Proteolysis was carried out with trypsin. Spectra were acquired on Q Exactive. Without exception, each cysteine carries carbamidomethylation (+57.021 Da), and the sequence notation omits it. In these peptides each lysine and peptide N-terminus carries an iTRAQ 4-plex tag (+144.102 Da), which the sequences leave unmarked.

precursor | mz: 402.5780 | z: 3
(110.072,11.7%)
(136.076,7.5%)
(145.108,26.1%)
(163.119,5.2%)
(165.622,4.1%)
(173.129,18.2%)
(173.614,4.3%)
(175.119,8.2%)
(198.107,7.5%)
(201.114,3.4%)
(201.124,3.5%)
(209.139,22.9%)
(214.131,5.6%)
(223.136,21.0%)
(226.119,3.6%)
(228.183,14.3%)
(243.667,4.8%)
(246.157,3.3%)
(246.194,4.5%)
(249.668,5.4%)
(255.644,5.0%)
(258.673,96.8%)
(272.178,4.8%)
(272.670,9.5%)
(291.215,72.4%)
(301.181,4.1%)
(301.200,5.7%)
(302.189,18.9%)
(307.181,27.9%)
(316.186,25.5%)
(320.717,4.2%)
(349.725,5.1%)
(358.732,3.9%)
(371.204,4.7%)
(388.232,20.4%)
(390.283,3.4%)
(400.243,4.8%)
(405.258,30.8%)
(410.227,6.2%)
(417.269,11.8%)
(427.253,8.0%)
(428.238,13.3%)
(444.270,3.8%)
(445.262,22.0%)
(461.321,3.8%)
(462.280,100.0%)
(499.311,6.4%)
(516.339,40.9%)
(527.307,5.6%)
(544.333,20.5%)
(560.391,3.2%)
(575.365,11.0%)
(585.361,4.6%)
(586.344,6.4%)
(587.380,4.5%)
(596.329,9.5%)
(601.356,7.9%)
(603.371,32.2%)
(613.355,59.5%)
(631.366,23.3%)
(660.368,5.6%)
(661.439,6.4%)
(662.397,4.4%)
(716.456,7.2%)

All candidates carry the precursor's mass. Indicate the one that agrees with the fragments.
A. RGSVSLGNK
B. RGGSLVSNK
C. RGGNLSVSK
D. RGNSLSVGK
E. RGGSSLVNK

The answer is RGSVSLGNK, option A.

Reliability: 99%
Ion assignments: 145.108: intact tag; 173.129: int(SL-CO); 201.124: int(SL); 214.131: b3-H2O++; 223.136: b3++; 272.670: b4++; 291.215: y1; 307.181: b5-H2O++; 316.186: b5++; 388.232: y2-NH3; 405.258: y2; 417.269: a3; 427.253: b3-H2O; 428.238: b3-NH3; 444.270: y3-H2O; 445.262: b3; 462.280: y3; 516.339: a4; 527.307: b4-NH3; 544.333: b4; 575.365: y4; 603.371: a5; 613.355: b5-H2O; 631.366: b5; 662.397: y5